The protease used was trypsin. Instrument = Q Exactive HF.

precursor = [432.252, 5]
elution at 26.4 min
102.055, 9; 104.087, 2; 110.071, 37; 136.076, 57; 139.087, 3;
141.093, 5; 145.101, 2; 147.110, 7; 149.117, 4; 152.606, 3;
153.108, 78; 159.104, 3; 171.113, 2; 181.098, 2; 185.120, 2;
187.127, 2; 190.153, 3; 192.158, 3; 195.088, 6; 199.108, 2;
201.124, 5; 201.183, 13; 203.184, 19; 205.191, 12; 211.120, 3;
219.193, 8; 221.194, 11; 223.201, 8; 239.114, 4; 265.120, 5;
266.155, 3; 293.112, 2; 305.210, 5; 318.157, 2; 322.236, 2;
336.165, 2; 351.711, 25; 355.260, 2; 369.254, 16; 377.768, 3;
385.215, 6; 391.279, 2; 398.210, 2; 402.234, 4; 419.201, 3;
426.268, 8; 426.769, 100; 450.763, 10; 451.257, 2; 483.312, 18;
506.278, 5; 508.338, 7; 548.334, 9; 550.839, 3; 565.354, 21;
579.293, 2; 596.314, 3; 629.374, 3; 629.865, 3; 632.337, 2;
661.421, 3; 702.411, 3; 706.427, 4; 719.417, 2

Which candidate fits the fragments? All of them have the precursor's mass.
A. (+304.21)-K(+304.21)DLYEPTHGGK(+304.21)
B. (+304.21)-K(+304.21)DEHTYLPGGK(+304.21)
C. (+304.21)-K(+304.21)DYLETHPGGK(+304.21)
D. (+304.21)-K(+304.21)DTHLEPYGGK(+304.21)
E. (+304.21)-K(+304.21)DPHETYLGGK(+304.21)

Option A, (+304.21)-K(+304.21)DLYEPTHGGK(+304.21).

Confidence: very strong
Ions assigned:
102.055  immonium E
110.071  immonium H
136.076  immonium Y
171.113  internal-PT-CO
199.108  internal-PT
293.112  internal-YE
305.210  intact tag
336.165  internal-PTH
351.711  y4^2
369.254  b1^2
398.210  y8^3
402.234  y5^2
426.769  b2^2
450.763  y6^2
483.312  b3^2
506.278  y7-H2O^2
508.338  y2
548.334  y3-NH3
565.354  y3
629.374  b5^2
702.411  y4
719.417  b7-H2O^2